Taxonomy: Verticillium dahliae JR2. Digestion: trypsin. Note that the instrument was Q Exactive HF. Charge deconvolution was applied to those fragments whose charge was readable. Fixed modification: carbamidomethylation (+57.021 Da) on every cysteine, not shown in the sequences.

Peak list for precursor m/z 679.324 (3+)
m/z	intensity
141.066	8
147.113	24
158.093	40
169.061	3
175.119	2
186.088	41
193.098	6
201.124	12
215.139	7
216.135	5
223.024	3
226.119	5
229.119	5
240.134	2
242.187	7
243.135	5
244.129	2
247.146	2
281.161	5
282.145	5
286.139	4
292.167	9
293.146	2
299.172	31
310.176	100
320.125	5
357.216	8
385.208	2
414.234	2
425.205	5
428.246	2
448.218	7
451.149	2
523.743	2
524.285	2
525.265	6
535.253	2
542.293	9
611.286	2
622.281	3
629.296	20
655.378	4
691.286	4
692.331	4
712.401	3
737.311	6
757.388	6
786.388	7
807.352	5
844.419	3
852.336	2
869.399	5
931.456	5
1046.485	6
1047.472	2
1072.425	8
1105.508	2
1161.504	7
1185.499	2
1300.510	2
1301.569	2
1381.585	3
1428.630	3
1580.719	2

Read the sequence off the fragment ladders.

The 3+ precursor ion, m/z 679.324, has neutral mass 2034.950 Da.

y ladder (C-terminus first), start = water + proton (19.018):
y1 147.113: +128.095 = K
y2 310.176: +163.063 = Y
y3 425.205: +115.029 = D
y5 629.296: +204.091 = possibly F + G (order not shown)
y6 757.388: +128.092 = K
y7 844.419: +87.031 = S
y8 931.456: +87.037 = S
y9 1046.485: +115.029 = D
y10 1161.504: +115.019 = D
y12 1381.585: +220.081 = possibly G + Y (order not shown)
What is left from the last y ion to MH+: 654.37 = a stretch of undetermined residues

Start at 1.007 (a proton) and follow the b series from the N-terminus:
b2 186.088: +185.081 = possibly A + N, or G + Q (order not shown)
b3 299.172: +113.084 = L/I
b5 542.293: +243.121 = possibly D + K, or R + S (order not shown)
b6 655.378: +113.085 = L/I
b7 712.401: +57.023 = G
b ion 1105.508: +393.107 = a stretch of undetermined residues

Between the cleavages of b 712.401 and y 1161.504, by the precursor mass: 163.06 = Y

These singly charged ions give only part of the sequence: <gap 185.081>L<gap 243.121>LGYDDSSK<gap 204.091>DYK. Mass does not tell L from I, so L stands for either.

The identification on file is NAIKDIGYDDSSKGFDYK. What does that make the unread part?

The gap of 185.081 is NA, calculated 185.080.
The gap of 243.121 is KD, calculated 243.122.
The gap of 204.091 is GF, calculated 204.090.
Its calculated mass is 2034.953 Da, and the precursor gives 2034.950.

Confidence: 0.99
Assigned peaks: 310.18 y2; 186.09 b2; 158.09 a2; 299.17 b3; 147.11 y1; 629.30 y5; 201.12 internal DI-CO; 292.17 y2-H2O; 542.29 b5; 1161.50 y10; 448.22 internal KGFD; 242.19 internal IK; 1046.49 y9; 757.39 y6; 525.27 b5-NH3; 320.13 internal GFD; 216.14 internal SK; 282.15 b3-NH3; 425.21 y3; 281.16 b3-H2O; 931.46 y8; 229.12 internal DI; 869.40 y15++; 286.14 internal DIG; 655.38 b6; 844.42 y7; 1381.59 y12; 712.40 b7; 169.06 b2-NH3; 244.13 internal KD; 611.29 y5-H2O; 293.15 y2-NH3; 1105.51 b10; 414.23 internal KDIG; 451.15 internal GYDD; 523.74 y9++; 524.29 b5-H2O